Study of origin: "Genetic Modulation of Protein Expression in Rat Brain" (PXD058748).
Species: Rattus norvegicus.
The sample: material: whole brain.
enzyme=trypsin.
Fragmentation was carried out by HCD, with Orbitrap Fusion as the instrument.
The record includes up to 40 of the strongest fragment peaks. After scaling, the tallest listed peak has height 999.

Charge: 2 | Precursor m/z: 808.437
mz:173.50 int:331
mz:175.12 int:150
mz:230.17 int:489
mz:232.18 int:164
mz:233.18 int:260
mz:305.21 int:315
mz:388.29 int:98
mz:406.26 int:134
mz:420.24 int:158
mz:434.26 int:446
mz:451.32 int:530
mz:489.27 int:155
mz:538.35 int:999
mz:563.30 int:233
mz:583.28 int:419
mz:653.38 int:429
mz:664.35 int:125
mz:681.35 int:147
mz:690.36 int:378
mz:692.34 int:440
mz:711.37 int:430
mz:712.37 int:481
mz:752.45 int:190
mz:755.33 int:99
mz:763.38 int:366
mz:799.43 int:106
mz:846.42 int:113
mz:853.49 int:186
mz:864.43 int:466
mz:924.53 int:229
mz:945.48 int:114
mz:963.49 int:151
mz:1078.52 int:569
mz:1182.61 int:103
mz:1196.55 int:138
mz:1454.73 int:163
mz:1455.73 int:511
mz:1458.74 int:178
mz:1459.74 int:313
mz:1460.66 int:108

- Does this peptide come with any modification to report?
  Yes - a TMTpro tag on the N-terminus and a TMTpro tag on K9.

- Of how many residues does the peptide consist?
  It contains 9 residues.

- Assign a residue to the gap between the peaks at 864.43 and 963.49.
  With a residue mass of 99.07, valine (V) matches the gap of 99.06.

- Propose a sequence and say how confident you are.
  [TMTpro]-EEEATVDSK[TMTpro] (near certain)

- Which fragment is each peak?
  m/z 538.35: y2
m/z 1078.52: b7
m/z 451.32: y1
m/z 864.43: b5
m/z 434.26: b1
m/z 692.34: b3
m/z 653.38: y3
m/z 763.38: b4
m/z 305.21: cleaved tag
m/z 563.30: b2
m/z 924.53: y6
m/z 752.45: y4
m/z 853.49: y5
m/z 963.49: b6
m/z 406.26: a1
m/z 664.35: a3
m/z 945.48: b6-18
m/z 846.42: b5-18
m/z 799.43: precursor-18^2
m/z 1182.61: y8

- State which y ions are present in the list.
  y1, y2, y3, y4, y5, y6 and y8.